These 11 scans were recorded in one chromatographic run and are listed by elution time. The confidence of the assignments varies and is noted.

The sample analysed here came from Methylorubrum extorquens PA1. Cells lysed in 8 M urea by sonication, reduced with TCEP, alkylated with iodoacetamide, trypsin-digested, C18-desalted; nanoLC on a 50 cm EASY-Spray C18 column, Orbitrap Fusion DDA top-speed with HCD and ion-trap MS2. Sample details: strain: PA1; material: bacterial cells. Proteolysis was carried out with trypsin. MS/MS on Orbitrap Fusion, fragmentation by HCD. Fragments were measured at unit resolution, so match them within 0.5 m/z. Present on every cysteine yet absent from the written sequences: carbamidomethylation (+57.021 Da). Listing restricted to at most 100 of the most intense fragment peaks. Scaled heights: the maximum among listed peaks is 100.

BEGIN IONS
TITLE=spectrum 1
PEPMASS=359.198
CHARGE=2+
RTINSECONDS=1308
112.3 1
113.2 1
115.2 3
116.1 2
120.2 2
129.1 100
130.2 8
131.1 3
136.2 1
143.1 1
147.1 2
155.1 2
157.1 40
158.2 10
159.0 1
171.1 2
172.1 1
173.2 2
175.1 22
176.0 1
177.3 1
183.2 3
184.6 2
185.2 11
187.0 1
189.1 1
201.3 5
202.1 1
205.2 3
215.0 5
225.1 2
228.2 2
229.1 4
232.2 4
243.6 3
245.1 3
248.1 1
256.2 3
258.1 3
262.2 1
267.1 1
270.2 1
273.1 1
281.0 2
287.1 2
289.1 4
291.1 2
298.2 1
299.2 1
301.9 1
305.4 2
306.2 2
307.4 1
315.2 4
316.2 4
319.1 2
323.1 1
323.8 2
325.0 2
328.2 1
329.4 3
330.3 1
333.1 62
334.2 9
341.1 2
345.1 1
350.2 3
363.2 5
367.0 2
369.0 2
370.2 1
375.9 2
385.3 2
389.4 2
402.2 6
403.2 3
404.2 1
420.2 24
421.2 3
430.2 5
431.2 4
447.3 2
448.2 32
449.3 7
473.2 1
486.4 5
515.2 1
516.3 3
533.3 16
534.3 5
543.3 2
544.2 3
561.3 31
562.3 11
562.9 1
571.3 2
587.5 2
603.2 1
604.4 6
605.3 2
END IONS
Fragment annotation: 175.1: y_1 +R; 232.2: y_2 +G; 333.1: y_3 +T; 448.2: y_4 +D; 561.3: y_5 +L; 157.1: b_2 +GV; 315.2: y_3-H2O; 316.2: y_3-NH3; 430.2: y_4-H2O; 129.1: a_2; 449.3: y_4 isotope; 562.3: y_5 isotope
Sequence: GVLDTGR
Estimated confidence: strong, 90%
Alternatives: -
Modifications: none | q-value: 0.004

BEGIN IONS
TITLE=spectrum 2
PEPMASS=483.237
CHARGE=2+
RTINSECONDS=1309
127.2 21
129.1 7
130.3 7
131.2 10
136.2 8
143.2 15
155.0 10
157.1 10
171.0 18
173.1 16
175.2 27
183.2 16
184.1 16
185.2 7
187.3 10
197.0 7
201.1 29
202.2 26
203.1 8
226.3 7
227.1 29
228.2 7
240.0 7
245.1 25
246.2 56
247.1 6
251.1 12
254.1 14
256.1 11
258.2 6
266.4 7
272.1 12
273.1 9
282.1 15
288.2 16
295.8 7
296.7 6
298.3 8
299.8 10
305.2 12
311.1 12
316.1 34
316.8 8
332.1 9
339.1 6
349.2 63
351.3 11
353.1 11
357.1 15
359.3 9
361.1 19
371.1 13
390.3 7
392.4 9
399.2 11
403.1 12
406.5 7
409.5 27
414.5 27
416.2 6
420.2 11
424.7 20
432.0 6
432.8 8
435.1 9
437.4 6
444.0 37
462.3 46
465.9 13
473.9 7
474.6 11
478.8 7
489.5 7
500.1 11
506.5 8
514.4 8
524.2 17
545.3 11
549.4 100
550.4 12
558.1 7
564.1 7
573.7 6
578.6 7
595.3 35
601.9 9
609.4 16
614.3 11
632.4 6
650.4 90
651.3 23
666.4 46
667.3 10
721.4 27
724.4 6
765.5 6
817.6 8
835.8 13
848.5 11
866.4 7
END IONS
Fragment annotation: 175.2: y_1 +R; 246.2: y_2 +A; 361.1: y_3 +D; 524.2: y_4 +Y; 595.3: y_5 +A; 298.3: y_5++; 666.4: y_6 +A; 765.5: y_7 +V; 201.1: b_2 +EA; 183.2: b_2-H2O; 282.1: b_3-H2O; 173.1: a_2; 136.2: Y immonium; 667.3: y_6 isotope
Sequence: EAVAAYDAR
Estimated confidence: strong, 95%
Alternatives: -
Modifications: none | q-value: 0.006

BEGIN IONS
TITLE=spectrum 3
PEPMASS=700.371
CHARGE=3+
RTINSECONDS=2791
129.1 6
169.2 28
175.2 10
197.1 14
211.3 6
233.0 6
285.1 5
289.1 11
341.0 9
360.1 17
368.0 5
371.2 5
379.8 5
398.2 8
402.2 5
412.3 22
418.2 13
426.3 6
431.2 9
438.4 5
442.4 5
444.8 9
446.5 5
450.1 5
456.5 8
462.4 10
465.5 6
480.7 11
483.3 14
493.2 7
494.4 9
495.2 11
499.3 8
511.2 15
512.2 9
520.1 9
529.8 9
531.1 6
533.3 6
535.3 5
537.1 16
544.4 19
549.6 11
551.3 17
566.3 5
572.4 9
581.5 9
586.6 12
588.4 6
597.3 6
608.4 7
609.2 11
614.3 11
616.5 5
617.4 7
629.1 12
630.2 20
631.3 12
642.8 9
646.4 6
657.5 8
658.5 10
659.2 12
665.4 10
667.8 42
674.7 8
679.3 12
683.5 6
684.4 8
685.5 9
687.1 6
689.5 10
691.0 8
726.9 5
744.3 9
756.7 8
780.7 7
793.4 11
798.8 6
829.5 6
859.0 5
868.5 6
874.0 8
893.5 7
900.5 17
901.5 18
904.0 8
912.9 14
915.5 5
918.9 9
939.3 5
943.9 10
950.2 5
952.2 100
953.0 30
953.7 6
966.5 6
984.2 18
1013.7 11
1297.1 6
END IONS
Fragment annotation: 175.2: y_1 +R; 418.2: y_4 +AAT; 533.3: y_5 +D; 630.2: y_6 +P; 744.3: y_7 +N; 900.5: y_9 +GV; 1013.7: y_10 +L; 952.2: y_19++; 667.8: y_20+++ +P; 197.1: b_2 +VP; 689.5: b_7; 438.4: b_9++ +DA; 495.2: b_10++ +N; 629.1: b_13++ +PLG; 912.9: b_19++; 169.2: a_2
Sequence: VPPAARPDANPLGVNPDAATR
Estimated confidence: very strong, 98%
Alternatives: -
Modifications: none | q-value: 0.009

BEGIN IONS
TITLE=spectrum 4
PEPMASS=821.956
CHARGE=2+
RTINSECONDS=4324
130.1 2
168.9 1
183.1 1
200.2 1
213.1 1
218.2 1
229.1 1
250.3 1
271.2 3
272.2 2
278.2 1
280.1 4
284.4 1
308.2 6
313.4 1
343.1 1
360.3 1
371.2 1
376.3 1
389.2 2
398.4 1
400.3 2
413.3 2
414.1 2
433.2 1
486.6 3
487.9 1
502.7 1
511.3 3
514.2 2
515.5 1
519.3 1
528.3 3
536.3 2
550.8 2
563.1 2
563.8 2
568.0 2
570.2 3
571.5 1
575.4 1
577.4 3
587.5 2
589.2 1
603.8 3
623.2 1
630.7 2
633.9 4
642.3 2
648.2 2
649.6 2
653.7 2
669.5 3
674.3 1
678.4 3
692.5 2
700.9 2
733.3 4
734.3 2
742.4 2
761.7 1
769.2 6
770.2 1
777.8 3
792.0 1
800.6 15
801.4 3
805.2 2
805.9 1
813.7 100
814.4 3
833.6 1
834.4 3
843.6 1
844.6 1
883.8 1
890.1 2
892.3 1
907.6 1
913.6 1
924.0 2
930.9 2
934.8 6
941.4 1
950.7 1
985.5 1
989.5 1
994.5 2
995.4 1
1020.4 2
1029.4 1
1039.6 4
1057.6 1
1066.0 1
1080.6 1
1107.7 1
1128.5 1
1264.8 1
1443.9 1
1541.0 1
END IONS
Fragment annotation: no assignments
Sequence: none found

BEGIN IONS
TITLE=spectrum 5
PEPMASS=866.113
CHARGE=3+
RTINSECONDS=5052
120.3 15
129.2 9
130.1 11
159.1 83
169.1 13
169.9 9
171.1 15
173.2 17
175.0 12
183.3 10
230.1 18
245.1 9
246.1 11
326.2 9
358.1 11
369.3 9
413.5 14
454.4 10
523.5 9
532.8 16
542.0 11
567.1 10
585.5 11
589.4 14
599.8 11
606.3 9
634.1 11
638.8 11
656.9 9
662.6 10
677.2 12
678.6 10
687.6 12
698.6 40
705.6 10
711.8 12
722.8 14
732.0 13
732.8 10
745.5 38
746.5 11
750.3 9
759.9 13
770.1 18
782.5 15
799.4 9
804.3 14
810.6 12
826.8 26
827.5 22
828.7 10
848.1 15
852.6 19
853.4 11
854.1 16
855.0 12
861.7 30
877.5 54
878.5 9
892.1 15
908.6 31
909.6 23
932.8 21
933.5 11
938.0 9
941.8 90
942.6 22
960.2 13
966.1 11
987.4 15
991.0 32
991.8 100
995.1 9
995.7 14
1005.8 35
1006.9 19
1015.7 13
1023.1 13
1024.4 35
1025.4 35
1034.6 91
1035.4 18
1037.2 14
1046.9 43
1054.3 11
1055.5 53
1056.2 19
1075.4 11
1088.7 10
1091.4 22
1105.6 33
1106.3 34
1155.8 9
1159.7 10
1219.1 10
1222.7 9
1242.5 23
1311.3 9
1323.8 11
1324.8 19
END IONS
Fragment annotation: 175.0: y_1 +R; 745.5: y_6; 908.6: y_7 +Y; 1222.7: y_9 +WK; 1323.8: y_10 +T; 826.8: y_14++; 941.8: y_16++ +ET; 991.0: y_17++ +V; 1055.5: y_18++ +Q; 1105.6: y_19++ +T; 1242.5: y_21++ +SW; 369.3: b_3-H2O; 173.2: a_2; 159.1: W immonium; 746.5: y_6 isotope; 909.6: y_7 isotope
Sequence: ISWTQVETGSAITWKYPSCILR
Estimated confidence: strong, 85%
Alternatives: -
Modifications: only the fixed ones | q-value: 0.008

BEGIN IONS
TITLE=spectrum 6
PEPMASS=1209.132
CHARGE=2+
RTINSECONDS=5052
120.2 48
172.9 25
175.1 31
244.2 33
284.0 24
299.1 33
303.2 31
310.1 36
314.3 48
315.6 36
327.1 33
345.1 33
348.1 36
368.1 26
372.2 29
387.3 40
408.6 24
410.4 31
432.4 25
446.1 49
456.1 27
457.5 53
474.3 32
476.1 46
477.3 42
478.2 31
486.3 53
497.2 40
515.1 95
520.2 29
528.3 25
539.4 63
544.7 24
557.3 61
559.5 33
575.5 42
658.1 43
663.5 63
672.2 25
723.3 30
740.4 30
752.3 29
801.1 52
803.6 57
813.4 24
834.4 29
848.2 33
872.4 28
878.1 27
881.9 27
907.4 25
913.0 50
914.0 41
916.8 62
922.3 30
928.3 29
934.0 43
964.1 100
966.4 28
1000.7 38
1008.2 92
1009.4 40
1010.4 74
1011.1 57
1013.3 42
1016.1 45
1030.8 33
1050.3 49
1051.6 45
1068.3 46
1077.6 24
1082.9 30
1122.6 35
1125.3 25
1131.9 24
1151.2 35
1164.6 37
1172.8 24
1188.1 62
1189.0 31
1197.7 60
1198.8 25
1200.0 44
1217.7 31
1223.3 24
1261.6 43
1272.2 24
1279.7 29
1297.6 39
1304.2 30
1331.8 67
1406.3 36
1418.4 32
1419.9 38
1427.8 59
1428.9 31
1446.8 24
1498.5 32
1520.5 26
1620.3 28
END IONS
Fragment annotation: no assignments
Sequence: not identified

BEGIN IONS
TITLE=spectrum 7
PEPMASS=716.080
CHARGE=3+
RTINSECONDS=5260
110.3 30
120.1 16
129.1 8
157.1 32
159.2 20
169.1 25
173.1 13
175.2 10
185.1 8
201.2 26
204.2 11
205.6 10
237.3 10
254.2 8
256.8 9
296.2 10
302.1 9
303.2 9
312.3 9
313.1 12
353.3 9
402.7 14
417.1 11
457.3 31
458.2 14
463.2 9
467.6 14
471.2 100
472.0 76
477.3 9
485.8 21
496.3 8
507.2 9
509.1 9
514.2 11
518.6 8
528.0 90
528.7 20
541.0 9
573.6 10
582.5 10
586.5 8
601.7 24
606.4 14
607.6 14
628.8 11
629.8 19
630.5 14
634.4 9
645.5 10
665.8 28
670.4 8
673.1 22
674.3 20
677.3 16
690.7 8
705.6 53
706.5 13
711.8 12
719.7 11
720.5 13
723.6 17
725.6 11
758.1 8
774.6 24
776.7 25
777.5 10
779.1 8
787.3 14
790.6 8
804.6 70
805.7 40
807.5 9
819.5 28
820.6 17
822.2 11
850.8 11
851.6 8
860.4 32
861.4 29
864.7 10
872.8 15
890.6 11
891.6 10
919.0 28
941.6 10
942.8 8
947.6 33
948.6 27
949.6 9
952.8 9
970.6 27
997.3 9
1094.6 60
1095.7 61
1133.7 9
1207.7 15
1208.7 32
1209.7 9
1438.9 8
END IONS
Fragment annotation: no assignments
Sequence: unassigned

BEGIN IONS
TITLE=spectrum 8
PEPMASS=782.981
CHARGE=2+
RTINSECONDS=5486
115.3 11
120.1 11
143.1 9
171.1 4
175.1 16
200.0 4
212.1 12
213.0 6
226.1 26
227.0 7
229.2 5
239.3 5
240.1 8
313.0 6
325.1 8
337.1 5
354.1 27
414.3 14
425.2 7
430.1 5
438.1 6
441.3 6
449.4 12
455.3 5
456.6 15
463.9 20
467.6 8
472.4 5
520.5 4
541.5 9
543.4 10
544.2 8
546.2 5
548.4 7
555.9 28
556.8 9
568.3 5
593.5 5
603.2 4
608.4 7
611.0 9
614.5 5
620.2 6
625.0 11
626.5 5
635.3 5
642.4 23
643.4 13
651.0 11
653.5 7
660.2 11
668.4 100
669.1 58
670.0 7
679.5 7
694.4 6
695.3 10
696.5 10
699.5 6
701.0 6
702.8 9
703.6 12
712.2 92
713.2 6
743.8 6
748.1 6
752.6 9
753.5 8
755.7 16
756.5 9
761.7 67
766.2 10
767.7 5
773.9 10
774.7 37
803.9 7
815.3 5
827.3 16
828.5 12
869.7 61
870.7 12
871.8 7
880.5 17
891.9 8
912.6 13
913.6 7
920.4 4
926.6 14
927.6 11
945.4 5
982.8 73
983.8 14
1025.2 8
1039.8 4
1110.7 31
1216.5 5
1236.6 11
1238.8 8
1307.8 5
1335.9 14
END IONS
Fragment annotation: no assignments
Sequence: no reliable match

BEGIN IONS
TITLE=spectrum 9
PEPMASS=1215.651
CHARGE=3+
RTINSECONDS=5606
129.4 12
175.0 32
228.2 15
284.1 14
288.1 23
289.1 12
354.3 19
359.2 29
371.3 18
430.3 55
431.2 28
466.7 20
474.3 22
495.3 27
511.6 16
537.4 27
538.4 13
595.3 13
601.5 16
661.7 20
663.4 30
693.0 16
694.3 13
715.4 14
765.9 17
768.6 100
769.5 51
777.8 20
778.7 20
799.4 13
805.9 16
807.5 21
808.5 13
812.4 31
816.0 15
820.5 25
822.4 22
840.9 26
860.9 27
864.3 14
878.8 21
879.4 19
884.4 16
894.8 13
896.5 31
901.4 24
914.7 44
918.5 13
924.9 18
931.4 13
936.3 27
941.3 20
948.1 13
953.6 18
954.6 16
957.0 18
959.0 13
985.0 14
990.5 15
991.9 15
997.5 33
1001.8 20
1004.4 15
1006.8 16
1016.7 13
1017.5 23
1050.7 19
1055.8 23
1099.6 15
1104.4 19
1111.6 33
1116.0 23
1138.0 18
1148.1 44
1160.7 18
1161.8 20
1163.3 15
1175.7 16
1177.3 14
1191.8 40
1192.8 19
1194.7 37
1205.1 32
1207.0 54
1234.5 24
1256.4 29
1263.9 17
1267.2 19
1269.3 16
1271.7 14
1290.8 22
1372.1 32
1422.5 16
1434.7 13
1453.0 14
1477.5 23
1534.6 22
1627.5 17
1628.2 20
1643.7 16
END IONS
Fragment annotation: no assignments
Sequence: no confident match

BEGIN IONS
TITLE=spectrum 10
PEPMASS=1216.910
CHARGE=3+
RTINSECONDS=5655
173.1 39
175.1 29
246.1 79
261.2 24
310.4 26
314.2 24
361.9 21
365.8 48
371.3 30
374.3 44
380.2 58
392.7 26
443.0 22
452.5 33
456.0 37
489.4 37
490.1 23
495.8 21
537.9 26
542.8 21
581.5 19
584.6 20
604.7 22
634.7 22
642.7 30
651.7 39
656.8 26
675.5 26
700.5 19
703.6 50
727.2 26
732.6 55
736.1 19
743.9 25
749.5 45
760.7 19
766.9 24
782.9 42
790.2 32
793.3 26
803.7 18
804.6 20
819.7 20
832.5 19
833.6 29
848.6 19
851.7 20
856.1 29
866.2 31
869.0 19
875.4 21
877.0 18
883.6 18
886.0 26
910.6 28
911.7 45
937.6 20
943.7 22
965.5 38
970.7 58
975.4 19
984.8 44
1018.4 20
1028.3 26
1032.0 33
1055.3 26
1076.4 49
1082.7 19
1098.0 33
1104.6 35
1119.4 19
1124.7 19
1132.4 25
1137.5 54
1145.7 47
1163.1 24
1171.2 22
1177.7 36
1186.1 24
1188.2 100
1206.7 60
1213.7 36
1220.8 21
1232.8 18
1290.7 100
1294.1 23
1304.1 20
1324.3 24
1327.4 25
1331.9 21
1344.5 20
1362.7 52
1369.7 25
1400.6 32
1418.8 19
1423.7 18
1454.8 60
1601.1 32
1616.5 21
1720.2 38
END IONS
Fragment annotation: 175.1: y_1 +R; 246.1: y_2 +A; 489.4: y_4 +NE; 703.6: y_6 +TL; 832.5: y_7 +E; 1177.7: y_10 +DTE; 1290.7: y_11 +L; 819.7: y_14++ +YLA; 911.7: y_16++ +SP; 361.9: b_6++; 965.5: b_9 +DGA; 1137.5: b_11 +DG; 700.5: b_13++ +YV; 743.9: b_14++ +S; 1294.1: b_24++; 1119.4: b_11-H2O; 856.1: b_16-H2O++; 1171.2: b_22-H2O++
Sequence: RVYDTSDGADGYVSLEVSPYLALDTEETLNEAR
Estimated confidence: very strong, 99%
Alternatives: -
Modifications: none | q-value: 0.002 | From protein: Transaldolase (tal, A0AAX3WE21) | Residues: 95-127 | Protein's organism: Methylorubrum extorquens

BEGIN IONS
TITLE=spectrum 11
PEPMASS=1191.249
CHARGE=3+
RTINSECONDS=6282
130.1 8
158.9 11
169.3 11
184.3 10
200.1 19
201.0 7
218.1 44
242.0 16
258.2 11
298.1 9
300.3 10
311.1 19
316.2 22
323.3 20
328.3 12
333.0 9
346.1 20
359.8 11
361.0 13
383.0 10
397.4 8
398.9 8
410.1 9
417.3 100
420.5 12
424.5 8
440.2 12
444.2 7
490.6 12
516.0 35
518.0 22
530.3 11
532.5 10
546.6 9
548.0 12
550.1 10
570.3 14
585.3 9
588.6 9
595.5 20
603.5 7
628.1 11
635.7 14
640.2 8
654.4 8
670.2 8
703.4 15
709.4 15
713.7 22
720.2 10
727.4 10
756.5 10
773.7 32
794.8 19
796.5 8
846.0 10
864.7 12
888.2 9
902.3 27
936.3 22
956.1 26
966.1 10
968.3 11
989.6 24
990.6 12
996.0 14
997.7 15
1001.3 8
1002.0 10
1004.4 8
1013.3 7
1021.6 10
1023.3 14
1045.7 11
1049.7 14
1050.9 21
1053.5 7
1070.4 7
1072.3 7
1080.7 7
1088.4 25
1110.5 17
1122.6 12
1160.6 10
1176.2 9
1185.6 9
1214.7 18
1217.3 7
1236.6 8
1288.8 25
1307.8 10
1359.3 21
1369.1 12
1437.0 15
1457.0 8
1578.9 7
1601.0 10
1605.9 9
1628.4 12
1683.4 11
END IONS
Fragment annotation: 218.1: y_2 +AK; 346.1: y_3 +Q; 417.3: y_4 +A; 516.0: y_5 +V; 773.7: y_8 +ADA; 902.3: y_9 +E; 595.5: y_12++ +AES; 242.0: b_2 +QL; 936.3: b_7; 200.1: y_2-H2O; 570.3: y_6-NH3; 410.1: b_3-H2O; 989.6: y_20++ or y_10; 158.9: W immonium
Sequence: QLWWGHQIPVWYDAEGGIFVAESEADAVAQAK
Estimated confidence: strong, 90%
Alternatives: -
Modifications: none | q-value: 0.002 | From protein: Valine--tRNA ligase (valS, A0AAX3WGP4) | Residues: 426-457 | Protein's organism: Methylorubrum extorquens